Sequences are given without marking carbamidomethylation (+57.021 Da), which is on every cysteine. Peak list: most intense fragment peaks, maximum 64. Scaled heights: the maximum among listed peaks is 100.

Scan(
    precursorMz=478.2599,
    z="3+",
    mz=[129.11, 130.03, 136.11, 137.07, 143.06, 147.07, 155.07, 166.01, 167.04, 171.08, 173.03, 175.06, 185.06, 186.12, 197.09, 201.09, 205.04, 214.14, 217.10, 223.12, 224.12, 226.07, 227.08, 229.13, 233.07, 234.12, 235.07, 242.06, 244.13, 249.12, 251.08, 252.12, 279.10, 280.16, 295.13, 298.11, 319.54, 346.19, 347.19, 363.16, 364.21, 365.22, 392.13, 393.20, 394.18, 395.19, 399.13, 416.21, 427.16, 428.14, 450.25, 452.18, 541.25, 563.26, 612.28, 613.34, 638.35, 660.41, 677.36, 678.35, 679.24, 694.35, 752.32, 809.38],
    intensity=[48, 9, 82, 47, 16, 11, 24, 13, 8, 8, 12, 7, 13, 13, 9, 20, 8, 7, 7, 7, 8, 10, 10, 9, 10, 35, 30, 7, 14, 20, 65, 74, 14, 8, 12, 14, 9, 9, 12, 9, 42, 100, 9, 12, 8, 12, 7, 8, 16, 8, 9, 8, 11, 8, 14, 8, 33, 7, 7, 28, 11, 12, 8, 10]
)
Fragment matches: 136.11 = Imm-Y, 155.07 = y1, 234.12 = y2-18, 249.12 = a2, 252.12 = y2, 363.16 = y3-18, 364.21 = a3, 392.13 = b3, 452.18 = y4, 563.26 = y5-18, 678.35 = y6, 679.24 = y6 M+1
Proposed peptide: IYDLNK(+8.01)PEAEPK(+8.01) [firm]
Modifications: a heavy SILAC label on K6 and a heavy SILAC label on K12
Formula: C52[13C]12H101N11[15N]4O21
Error: -0.1 ppm
Explained intensity: 31%
Cleavages seen: 5 of 11
Protein's organism: Homo sapiens

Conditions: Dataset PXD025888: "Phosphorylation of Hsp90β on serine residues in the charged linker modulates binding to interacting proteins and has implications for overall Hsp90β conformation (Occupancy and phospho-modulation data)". Sample origin: Homo sapiens. Run on Orbitrap Fusion. Expect fragment mass errors of up to 0.5 m/z.